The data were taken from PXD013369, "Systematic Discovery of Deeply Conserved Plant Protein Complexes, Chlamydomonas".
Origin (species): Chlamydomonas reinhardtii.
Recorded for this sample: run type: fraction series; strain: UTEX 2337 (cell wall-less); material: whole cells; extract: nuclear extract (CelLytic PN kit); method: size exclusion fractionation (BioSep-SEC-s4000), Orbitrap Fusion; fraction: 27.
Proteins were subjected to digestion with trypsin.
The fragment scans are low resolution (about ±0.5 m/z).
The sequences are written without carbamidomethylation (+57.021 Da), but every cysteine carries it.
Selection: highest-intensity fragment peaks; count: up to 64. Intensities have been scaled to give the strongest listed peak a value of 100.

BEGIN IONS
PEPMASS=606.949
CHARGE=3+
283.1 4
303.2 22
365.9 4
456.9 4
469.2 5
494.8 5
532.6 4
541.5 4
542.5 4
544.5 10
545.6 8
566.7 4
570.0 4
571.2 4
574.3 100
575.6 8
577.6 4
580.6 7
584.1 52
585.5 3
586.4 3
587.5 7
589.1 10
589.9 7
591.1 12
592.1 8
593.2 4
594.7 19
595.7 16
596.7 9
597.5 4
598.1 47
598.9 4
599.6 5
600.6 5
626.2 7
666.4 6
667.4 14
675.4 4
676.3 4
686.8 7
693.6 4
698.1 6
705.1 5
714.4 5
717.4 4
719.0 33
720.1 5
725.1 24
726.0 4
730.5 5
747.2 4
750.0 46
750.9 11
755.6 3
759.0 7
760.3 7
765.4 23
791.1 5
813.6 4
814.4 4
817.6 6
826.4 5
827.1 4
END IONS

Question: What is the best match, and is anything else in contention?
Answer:
  QGGGADMDVEEPSKDKR: 0.99

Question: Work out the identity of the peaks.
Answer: b15-H2O++ (750.0), y12++ (725.1), y2+ (303.2), y11++ (667.4), y9++ (544.5), y6+ (730.5)

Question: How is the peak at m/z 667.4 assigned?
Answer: The ion y11++ accounts for m/z 667.4: the last 11 residues (MDVEEPSKDKR), charge 2+.

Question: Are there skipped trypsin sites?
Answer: Missed cleavages: 2; C-terminal to K14 and K16.